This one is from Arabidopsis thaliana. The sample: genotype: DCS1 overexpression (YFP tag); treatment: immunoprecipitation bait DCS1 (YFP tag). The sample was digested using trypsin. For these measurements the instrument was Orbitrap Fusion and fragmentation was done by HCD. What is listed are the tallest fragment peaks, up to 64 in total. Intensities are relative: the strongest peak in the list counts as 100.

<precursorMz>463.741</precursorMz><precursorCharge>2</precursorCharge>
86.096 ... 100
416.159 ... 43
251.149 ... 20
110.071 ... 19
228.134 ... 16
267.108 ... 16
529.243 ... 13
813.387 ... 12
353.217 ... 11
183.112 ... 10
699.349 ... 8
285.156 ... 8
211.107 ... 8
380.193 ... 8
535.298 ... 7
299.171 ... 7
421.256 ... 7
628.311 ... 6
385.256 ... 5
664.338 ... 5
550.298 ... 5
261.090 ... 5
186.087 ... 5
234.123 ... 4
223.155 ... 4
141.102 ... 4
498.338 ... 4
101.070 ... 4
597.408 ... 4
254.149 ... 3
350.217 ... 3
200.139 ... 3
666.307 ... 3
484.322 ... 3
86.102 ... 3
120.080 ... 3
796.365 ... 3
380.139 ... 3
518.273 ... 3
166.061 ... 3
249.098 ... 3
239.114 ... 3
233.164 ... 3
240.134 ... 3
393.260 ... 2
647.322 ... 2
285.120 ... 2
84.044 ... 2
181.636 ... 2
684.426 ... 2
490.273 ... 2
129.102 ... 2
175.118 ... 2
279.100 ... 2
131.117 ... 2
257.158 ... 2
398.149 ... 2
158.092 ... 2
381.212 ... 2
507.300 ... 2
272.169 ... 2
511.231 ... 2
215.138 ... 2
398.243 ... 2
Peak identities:
279.100  y2 +EM
416.159  y3 +H
529.243  y4 +I
628.311  y5 +V
699.349  y6 +A
813.387  y7 +N
228.134  b2 +IN
299.171  b3 +A
398.243  b4 +V
261.090  y2-18
398.149  y3-18
511.231  y4-18
796.365  y7-17
211.107  b2-17
381.212  b4-17
200.139  a2
158.092  internal NA-28
186.087  internal NA
223.155  internal IH-28
239.114  internal HE-28
249.098  internal HE-18
251.149  internal IH
267.108  internal HE
285.156  internal NAV
350.217  internal VIH
380.193  internal IHE
421.256  internal AVIH
84.044  immonium E-18
86.096  immonium L/I
110.071  immonium H
Suggested sequence: INAVIHEM
P(correct): 99%
Modifications: none
Organism: Arabidopsis thaliana
Precursor neutral mass: 925.467 Da
Peptide ends: one end was not made by the enzyme
Stretches of unproven order: E7-M8